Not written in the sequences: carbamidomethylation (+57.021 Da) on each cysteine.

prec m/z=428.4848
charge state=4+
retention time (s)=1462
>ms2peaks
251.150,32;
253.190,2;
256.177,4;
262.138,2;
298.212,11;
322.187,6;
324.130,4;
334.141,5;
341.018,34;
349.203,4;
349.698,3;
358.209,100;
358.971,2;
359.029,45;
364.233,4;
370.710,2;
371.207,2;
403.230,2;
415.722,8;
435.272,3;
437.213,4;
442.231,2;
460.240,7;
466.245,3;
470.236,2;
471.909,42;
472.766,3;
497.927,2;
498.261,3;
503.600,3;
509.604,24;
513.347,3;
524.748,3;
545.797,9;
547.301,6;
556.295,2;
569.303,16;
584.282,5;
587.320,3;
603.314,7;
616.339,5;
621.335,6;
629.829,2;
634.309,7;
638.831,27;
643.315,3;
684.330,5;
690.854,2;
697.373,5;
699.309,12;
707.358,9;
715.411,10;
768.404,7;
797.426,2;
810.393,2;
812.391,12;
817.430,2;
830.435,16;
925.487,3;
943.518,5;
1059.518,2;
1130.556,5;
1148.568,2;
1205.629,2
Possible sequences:
#1 AILHADFLDVRPTDK, confident, 99%
Calculated monoisotopic mass: 1709.9101 Da
Bonds covered: 12 of 14
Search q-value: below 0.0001
From protein: Large ribosomal subunit protein bL25 (rplY, Q1D293)
Position in protein: 90-104
Species: Myxococcus xanthus
What each peak is: 251.150 (LH internal), 256.177 (VR internal), 262.138 (y2), 298.212 (b3), 322.187 (LHA internal), 324.130 (HAD internal), 334.141 (ADF internal), 349.203 (y6-H2O++), 349.698 (y6-NH3++), 358.209 (y6++), 364.233 (ILH internal), 415.722 (y7++), 435.272 (b4), 437.213 (LHAD internal), 442.231 (y4-H2O), 460.240 (y4), 470.236 (RPTD internal), 471.909 (y12+++), 509.604 (y13+++), 545.797 (y9++), 547.301 (y14+++), 603.314 (y10++), 616.339 (y5), 621.335 (b6), 629.829 (y11-H2O++), 638.831 (y11++), 707.358 (y12++), 715.411 (y6), 768.404 (b7), 830.435 (y7), 943.518 (y8)

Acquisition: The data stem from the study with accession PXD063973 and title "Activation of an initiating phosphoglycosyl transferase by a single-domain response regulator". Species: Myxococcus xanthus DK 1622. Experimental condition: strain: DK1622 background; material: cells. The peptides come from proteins digested with trypsin. Spectra were recorded on Orbitrap Exploris 480 using HCD fragmentation.